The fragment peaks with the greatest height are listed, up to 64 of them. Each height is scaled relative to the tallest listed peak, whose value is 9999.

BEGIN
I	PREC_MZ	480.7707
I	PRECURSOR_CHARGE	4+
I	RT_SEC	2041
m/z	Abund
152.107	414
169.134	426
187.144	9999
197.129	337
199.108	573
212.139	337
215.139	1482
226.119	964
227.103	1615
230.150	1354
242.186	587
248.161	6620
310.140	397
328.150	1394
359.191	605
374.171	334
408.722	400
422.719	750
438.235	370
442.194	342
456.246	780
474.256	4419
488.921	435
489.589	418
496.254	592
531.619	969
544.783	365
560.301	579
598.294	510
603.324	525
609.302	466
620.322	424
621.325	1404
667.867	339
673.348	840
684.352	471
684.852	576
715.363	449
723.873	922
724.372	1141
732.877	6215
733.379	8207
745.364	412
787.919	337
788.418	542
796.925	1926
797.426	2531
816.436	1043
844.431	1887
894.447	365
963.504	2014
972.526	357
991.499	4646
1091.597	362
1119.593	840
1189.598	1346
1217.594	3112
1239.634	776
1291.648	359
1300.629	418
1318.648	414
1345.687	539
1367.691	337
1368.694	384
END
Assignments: 187.144 is a2 | 197.129 is b2-H2O | 199.108 is int PE-CO | 215.139 is b2 | 226.119 is int PQ | 227.103 is int PE | 230.150 is y2-H2O | 242.186 is int IK | 248.161 is y2 | 310.140 is int PET-H2O | 328.150 is int PET | 359.191 is y3-H2O | 374.171 is int FPE | 442.194 is int PQTD | 456.246 is y4-H2O | 474.256 is y4 | 488.921 is y12+++ | 531.619 is y13+++ | 598.294 is int PQTDR | 620.322 is y10++ | 621.325 is y5 | 684.352 is y11++ | 684.852 is y11++ iso1 | 723.873 is y12-H2O++ | 724.372 is y12-H2O++ iso1 | 732.877 is y12++ | 733.379 is y12++ iso1 | 745.364 is int PQTDRF | 787.919 is y13-H2O++ | 788.418 is y13-NH3++ | 796.925 is y13++ | 797.426 is y13++ iso1 | 1239.634 is y10 | 1367.691 is y11 | 1368.694 is y11 iso1
What it could be:
1) ITIKPQTDRFVFPETK (confidence 99%)
Mods: none; Formula: C89H142N22O25; Share of listed intensity explained: 71%; Bond coverage: 8 of 15; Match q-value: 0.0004; Residues whose order the peaks leave open: I1-T2, T7-V11, P13-E14, T15-K16

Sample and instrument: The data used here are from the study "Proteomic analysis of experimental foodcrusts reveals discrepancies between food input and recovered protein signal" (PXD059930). Enzyme used for proteolysis: trypsin. Fragmentation by HCD; spectra measured on Orbitrap Fusion.